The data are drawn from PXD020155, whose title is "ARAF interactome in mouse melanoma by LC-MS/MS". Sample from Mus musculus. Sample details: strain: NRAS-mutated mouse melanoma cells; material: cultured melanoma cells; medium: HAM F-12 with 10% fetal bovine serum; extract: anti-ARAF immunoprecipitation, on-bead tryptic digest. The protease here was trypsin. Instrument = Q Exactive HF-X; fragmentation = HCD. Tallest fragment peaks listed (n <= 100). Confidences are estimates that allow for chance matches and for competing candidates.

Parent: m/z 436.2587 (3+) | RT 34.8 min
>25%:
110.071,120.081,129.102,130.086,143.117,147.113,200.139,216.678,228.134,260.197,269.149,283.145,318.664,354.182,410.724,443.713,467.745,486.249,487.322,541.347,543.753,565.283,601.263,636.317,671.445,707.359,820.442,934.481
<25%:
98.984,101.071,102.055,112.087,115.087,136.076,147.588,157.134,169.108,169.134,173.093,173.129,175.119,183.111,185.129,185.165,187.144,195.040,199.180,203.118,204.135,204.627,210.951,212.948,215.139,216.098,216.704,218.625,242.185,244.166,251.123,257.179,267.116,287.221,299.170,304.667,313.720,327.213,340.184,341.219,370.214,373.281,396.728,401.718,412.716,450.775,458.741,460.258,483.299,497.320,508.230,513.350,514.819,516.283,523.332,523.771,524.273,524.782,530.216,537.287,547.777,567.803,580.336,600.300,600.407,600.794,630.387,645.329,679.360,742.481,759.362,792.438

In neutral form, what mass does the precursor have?
Mass (neutral) 1305.754 Da, computed as (m/z − 1.00728) × 3.

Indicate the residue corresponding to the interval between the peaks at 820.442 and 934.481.
Gap 114.039: asparagine (N), residue mass 114.043.

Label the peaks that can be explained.
y1 +K at 147.113 | y2 +L at 260.197 | y3 +I at 373.281 | y3^2 at 187.144 | y4 +N at 487.322 | y4^2 at 244.166 | y5 +I at 600.407 | y6 +A at 671.445 | y7 +A at 742.481 | b2^2 +HR at 147.588 | b4^2 +AA at 218.625 | b5 +E at 565.283 | b5^2 at 283.145 | b6 +A at 636.317 | b6^2 at 318.664 | b7 +A at 707.359 | b7^2 at 354.182 | b8 +I at 820.442 | b8^2 at 410.724 | b9 +N at 934.481 | b9^2 at 467.745 | y1-H2O at 129.102 | y1-NH3 at 130.086 | y2-H2O at 242.185 | b8-H2O^2 at 401.718 | b9-H2O^2 at 458.741 | a5 at 537.287 | a7 at 679.360 | int. AI-CO at 157.134 | int. AI at 185.129 | int. IN-CO at 200.139 | int. IN at 228.134 | int. AIN at 299.170 | int. INI at 341.219 | E immonium at 102.055 | H immonium at 110.071 | R-NH3 immonium at 112.087

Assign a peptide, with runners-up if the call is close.
HRAAEAAINILK [near certain]

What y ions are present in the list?
y1, y2, y3, y4, y5, y6 and y7.